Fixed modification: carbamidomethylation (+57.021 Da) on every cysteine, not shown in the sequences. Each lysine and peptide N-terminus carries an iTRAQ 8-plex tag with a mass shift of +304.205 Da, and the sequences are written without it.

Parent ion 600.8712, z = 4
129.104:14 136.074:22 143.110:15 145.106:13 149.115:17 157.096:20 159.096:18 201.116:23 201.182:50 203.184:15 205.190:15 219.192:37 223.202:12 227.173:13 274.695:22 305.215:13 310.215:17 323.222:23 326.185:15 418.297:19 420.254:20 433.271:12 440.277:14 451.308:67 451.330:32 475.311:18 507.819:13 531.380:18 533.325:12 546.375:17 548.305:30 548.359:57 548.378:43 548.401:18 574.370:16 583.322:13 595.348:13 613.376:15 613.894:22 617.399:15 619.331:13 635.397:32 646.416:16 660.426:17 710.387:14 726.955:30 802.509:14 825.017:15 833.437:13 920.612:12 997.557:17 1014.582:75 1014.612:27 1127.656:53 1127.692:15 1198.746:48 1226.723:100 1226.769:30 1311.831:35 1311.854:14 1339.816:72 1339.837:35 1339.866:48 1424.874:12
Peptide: DLLRPDLVLLLTVSPK (confidence 90%)
Chemical formula: C97[13C]14H194N26[15N]2O29
Calculated mass: 2399.4977 Da
Cleavages seen: 11 of 15
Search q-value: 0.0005
Neutral mass: 2399.456 Da
Residues the ladder does not order: D1-L2, P5-D6, L11-V13
What each peak is: {"y1": 451.308, "b2": 533.325, "y2": 548.378, "y3-H2O": 617.399, "y3": 635.397, "b3": 646.416, "b10^2": 726.955, "b4": 802.509, "b12-H2O^2": 825.017, "b6-NH3": 997.557, "b6": 1014.582, "b7": 1127.656, "a8": 1198.746, "b8": 1226.723, "a9": 1311.831, "b9": 1339.816}

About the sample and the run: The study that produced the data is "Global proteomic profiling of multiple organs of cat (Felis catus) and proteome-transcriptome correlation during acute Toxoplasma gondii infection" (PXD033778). The biological material was derived from Felis catus. Cats were orally infected with Toxoplasma gondii PRU cysts or given PBS, and six organs were harvested on day 7 post-infection. iTRAQ 8-plex proteomics compared infected and control cats in each organ. Experimental condition: time: 7 days post-infection. Digest: trypsin. Instrument = TripleTOF 5600.